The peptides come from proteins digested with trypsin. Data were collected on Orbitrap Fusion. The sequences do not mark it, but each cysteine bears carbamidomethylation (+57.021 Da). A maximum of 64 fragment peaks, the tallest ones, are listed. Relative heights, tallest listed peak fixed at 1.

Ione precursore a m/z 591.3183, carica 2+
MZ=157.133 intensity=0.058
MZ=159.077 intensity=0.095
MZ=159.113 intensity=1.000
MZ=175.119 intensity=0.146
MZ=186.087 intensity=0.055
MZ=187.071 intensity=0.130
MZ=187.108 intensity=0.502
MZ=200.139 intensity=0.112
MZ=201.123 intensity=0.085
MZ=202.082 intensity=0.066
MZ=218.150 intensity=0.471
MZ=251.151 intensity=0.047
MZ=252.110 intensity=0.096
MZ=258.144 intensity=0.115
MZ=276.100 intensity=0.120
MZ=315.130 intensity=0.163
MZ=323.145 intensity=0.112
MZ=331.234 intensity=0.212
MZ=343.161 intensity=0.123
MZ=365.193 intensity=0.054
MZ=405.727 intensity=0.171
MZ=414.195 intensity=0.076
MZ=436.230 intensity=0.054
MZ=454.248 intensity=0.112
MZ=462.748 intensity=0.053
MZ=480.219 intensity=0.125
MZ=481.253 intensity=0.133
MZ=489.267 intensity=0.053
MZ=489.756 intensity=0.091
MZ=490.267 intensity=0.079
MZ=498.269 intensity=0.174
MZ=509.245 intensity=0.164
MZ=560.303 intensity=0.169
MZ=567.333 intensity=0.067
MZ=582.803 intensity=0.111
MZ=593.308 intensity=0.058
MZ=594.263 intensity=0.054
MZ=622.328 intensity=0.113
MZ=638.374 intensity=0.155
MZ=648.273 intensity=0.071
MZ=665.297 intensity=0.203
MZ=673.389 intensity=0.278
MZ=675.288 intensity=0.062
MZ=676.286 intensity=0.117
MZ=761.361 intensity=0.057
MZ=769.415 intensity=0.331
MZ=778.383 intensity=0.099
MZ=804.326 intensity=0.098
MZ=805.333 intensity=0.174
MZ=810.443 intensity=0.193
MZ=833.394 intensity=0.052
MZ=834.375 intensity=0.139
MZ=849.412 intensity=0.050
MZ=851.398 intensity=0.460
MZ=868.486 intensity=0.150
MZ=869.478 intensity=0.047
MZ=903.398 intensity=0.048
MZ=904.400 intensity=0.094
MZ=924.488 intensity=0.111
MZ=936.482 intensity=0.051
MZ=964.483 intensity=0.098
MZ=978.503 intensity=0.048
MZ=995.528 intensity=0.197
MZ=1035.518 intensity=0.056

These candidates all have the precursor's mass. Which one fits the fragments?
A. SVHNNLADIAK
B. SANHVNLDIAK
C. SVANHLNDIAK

C, SVANHLNDIAK.

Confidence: very strong, 99%
Peak annotations:
218.150	y(2)
331.234	y(3)
560.303	y(5)
673.389	y(6)
810.443	y(7)
405.727	y(7)++
924.488	y(8)
462.748	y(8)++
995.528	y(9)
498.269	y(9)++
187.108	b(2)
258.144	b(3)
509.245	b(5)
622.328	b(6)
851.398	b(8)
964.483	b(9)
1035.518	b(10)
200.139	y(2)-H2O
201.123	y(2)-NH3
978.503	y(9)-NH3
489.267	y(9)-H2O++
489.756	y(9)-NH3++
833.394	b(8)-H2O
834.375	b(8)-NH3
159.113	a(2)
481.253	a(5)
936.482	a(9)
582.803	precursor-NH3++
186.087	int AN
251.151	int HL
252.110	int NH
323.145	int ANH
343.161	int LND
365.193	int NHL
414.195	int NDIA
436.230	int ANHL
480.219	int HLND